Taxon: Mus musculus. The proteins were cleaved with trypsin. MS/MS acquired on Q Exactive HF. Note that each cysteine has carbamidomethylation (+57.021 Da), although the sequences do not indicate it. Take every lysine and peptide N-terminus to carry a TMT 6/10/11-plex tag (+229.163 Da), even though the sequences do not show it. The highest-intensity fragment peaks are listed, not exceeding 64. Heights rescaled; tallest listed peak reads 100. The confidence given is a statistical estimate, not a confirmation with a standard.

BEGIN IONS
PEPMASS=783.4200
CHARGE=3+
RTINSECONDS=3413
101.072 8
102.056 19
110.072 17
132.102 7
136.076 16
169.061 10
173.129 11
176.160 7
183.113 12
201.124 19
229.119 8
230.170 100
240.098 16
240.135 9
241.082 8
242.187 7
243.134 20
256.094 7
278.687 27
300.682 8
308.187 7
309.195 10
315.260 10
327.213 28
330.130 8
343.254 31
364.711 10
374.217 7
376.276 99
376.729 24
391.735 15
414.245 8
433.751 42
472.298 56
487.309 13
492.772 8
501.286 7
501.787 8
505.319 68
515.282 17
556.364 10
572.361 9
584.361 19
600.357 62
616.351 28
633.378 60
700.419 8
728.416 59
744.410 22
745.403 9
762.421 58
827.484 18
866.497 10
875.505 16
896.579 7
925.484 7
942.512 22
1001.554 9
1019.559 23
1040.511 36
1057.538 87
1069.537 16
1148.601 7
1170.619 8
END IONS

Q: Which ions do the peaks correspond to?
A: y1 +K at 376.276, y2 +E at 505.319, y3 +Q at 633.378, y4 +E at 762.421, y5 +L at 875.505, b1 +L at 343.254, b2 +E at 472.298, b3 +Q at 600.357, b4 +Q at 728.416, b5 +V at 827.484, b6 +D at 942.512, b7 +D at 1057.538, b8 +L at 1170.619, y2-18 at 487.309, y3-17 at 616.351, y3-18(2+) at 308.187, y4-18 at 744.410, b6-17 at 925.484, b7-17 at 1040.511, a1 at 315.260, a3 at 572.361, a4 at 700.419, internal-SL-28 at 173.129, internal-SL-18 at 183.113, internal-SL at 201.124, internal-DL at 229.119, internal-LE at 243.134, internal-VDD at 330.130, imm. Q at 101.072, imm. E at 102.056, cleaved tag at 230.170

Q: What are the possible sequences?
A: LEQQVDDLESSLEQEK
Match confidence: strong, 90%

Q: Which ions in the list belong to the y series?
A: y1, y2, y3, y4 and y5.